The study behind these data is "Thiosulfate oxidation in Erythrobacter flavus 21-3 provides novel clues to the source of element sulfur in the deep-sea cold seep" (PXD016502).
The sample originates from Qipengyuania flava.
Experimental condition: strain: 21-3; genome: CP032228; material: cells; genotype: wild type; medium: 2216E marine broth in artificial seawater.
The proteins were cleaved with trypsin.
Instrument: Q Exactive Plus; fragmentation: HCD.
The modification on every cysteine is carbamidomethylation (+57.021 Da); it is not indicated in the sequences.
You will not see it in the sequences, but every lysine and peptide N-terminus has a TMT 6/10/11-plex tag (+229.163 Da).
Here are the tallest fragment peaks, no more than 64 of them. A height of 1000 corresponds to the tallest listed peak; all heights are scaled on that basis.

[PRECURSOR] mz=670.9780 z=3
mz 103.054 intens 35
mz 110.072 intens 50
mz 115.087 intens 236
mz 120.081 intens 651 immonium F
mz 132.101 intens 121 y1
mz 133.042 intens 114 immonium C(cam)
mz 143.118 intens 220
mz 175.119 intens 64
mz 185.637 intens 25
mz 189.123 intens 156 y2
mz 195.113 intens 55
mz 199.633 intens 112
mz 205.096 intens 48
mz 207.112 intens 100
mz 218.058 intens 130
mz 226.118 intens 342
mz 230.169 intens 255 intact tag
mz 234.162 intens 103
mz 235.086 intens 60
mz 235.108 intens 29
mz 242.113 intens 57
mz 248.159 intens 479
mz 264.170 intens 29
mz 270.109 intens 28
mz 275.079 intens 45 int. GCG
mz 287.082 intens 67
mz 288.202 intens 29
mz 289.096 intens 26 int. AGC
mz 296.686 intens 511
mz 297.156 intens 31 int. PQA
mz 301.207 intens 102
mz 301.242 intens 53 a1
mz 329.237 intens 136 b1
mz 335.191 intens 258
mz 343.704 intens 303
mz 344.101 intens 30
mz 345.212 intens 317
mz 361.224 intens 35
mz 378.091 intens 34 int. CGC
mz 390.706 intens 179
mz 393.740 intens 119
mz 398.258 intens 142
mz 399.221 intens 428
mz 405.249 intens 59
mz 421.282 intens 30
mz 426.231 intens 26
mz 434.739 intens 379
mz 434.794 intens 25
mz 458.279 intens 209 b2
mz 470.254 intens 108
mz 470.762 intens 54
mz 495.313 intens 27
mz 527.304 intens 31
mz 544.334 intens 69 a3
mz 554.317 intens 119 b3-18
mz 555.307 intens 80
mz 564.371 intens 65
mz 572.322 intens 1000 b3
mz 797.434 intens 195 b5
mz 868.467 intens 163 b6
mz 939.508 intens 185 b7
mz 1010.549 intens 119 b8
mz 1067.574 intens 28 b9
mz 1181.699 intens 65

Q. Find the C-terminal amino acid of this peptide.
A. L/I, that is, leucine or isoleucine.

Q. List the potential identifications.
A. VENPQAAAGCGCGSSFGI [almost certain]

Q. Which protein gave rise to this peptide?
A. Heme biosynthesis protein HemY (erpA, A0A222ERE4), residues 92 to 109.

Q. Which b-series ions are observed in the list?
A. b1, b2, b3, b5, b6, b7, b8 and b9.

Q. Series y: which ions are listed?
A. y1 and y2.

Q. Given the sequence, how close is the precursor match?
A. A theoretical m/z of 670.9785 puts the error at -0.8 ppm.